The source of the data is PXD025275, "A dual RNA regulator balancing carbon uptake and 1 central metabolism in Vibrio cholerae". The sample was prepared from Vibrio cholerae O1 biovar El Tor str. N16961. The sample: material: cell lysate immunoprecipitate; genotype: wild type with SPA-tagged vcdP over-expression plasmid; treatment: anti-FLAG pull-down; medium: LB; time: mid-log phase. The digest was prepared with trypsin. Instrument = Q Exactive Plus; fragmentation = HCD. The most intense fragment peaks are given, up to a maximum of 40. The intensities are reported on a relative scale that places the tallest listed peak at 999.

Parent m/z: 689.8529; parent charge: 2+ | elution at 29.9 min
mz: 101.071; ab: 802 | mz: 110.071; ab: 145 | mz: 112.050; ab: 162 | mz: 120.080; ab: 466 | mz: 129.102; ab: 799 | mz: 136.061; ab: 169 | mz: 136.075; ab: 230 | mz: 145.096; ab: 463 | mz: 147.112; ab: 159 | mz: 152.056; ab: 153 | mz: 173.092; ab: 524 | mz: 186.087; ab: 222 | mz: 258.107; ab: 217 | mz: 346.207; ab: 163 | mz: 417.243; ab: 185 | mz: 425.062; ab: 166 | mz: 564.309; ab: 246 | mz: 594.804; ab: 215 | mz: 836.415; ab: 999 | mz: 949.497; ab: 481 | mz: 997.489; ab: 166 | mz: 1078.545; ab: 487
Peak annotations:
  101.07 imm. Q
  120.08 imm. F
  129.10 y(1)-H2O
  145.10 a(2)
  147.11 y(1)
  173.09 b(2)
  186.09 NA internal
  258.11 QE internal
  346.21 y(3)
  417.24 y(4)
  564.31 y(5)
  594.80 y(11)-H2O++
  836.42 y(8)
  949.50 y(9)
  1078.55 y(10)
Assignment: TAQELSNAFAQAK
How sure: 0.99
Molecular formula: C59H95N17O21
Calculated mass: 1377.6888 Da
Precursor mass error: +1.7 ppm
Intensity explained: 84%
From protein: PTS system fructose-specific EIIB'BC component (fruA, Q9KM72)
Measured neutral mass: 1377.691 Da